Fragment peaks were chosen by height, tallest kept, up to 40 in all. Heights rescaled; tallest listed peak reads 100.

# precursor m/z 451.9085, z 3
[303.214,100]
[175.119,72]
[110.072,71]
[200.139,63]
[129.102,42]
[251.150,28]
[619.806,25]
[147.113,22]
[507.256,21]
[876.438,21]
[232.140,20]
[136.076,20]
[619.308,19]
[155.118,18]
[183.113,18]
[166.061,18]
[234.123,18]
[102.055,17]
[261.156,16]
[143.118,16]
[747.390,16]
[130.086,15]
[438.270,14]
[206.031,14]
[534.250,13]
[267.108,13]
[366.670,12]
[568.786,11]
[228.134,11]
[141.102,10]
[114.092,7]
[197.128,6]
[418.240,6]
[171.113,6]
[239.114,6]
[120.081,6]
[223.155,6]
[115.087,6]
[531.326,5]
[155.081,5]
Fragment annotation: 175.119 y1 +R, 303.214 y2 +K, 418.240 y3 +D, 531.326 y4 +I, 876.438 y7 +ESE, 507.256 y8²⁺ +H, 228.134 b2 +NI, 200.139 a2, 223.155 int LH-CO, 239.114 int HE-CO, 251.150 int LH, 267.108 int HE, 102.055 imm(E), 110.072 imm(H)
Best candidate: NILHESEIDKR
Reliability: very high
Runners-up: -
Molecular formula: C57H96N18O20 | Precursor mass error: -0.9 ppm | Intensity explained: 53% | Bond coverage: 7 of 10 | Species: Homo sapiens | Measured neutral mass: 1352.704 Da | Order not fixed by the main ion series: N1-I2, E5-E7

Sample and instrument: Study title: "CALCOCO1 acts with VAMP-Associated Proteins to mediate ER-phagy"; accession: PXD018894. The sample originates from Homo sapiens. Conditions of this sample: strain: Flp-In T-REx HEK293; material: cell lysate; genotype: stable expression of EGFP-CALCOCO1; treatment: bait: EGFP-CALCOCO1; extract: GFP immunoprecipitate. The protease here was trypsin. Acquisition: HCD on Q Exactive.